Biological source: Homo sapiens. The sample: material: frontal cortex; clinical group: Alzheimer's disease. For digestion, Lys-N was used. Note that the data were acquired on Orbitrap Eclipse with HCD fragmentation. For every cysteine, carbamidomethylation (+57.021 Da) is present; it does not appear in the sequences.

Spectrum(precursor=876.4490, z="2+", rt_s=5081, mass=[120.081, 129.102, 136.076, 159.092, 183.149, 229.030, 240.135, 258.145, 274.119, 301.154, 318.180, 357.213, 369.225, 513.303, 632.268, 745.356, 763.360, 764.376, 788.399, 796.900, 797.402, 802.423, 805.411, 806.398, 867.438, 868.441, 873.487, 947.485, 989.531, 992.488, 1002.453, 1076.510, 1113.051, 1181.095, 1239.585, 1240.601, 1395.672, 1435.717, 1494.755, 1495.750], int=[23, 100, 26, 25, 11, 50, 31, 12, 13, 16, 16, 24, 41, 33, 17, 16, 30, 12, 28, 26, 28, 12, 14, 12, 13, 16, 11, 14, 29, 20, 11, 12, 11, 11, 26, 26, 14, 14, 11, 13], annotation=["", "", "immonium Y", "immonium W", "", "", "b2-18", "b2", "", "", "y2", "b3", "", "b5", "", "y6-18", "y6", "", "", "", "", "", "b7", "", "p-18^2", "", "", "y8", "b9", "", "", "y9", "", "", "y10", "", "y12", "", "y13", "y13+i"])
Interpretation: KEVGVYEALKDDSWL
How sure: firm
Modified residues: none
Mass error: +3.2 ppm
Backbone bonds with an ion: 7 of 14
Source protein: Malate dehydrogenase, cytoplasmic (MDH1, P40925)
Location: 205-219
Species: Homo sapiens
Measured neutral mass: 1750.883 Da
Order not shown by the fragments: K1-E2, G4-V5, A8-L9, K10-S13, W14-L15